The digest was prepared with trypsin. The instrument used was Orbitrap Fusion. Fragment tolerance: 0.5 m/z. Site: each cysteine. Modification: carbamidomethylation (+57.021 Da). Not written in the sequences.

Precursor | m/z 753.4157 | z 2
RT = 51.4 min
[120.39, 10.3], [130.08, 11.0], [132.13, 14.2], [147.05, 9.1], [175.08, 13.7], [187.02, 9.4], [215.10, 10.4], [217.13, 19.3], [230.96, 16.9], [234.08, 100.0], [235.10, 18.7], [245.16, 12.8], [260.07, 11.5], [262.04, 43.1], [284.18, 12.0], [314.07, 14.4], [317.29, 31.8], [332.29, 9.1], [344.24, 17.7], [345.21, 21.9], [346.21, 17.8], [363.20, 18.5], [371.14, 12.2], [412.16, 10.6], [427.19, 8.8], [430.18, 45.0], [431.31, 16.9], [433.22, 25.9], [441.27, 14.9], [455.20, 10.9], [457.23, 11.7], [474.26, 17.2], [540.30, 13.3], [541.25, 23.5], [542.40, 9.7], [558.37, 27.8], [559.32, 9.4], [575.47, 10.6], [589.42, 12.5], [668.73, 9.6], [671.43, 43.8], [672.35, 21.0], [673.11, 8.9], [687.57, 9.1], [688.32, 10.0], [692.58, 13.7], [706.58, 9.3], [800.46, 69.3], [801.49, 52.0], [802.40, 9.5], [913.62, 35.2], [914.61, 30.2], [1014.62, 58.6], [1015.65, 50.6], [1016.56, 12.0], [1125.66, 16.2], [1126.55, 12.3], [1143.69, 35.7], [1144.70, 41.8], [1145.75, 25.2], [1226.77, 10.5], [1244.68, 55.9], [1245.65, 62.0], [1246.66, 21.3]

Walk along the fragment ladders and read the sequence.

The 2+ precursor ion, m/z 753.4157, has neutral mass 1504.817 Da.

y ions, from the C-terminus, starting at water plus a proton (19.018):
y1 147.05: +128.03 = K/Q
y2 260.07: +113.02 = L/I
y3 317.29: +57.22 = G
y4 430.18: +112.89 = L/I
y5 558.37: +128.19 = K/Q
y6 671.43: +113.06 = L/I
y7 800.46: +129.03 = E
y8 913.62: +113.16 = L/I
y9 1014.62: +101.00 = T
y10 1143.69: +129.07 = E
y11 1244.68: +100.99 = T
Going from the last y ion to the whole peptide (MH+): 261.14 = a gap that may be C(+57.02) + T, or F + N, or M(+15.99) + N (this step gives no order)

Take a proton (1.007) as the start and read the b series from the N-terminus:
b2 262.04: +261.03 = a gap that may be C(+57.02) + T, or F + N, or M(+15.99) + N (this step gives no order)
b3 363.20: +101.16 = T

What the steps support is {261.03}TETLEL(K/Q)LGL(K/Q); they leave the rest open. L is written for L/I.

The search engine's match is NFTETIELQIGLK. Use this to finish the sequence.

NF accounts for the 261.03 gap (calc. 261.111).
Peptide mass: 1504.814 Da (calculated).

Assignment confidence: 99%
Assigned peaks:
a2+	234.08
y7+	800.46
y9+	1014.62
y11+	1244.68
y4+	430.18
y6+	671.43
b2+	262.04
y10+	1143.69
y8+	913.62
y3+	317.29
y5+	558.37
b3-H2O+	345.21
y6+ 13C	672.35
b3+	363.20
b4-H2O+	474.26
y4+ 13C	431.31
y10-H2O+	1125.66
y5-H2O+	540.30
b2-NH3+	245.16
y10-H2O+ 13C	1126.55
y8++	457.23
y2+	260.07
y1-NH3+	130.08
b6-H2O+	688.32
y5+ 13C	559.32
y1+	147.05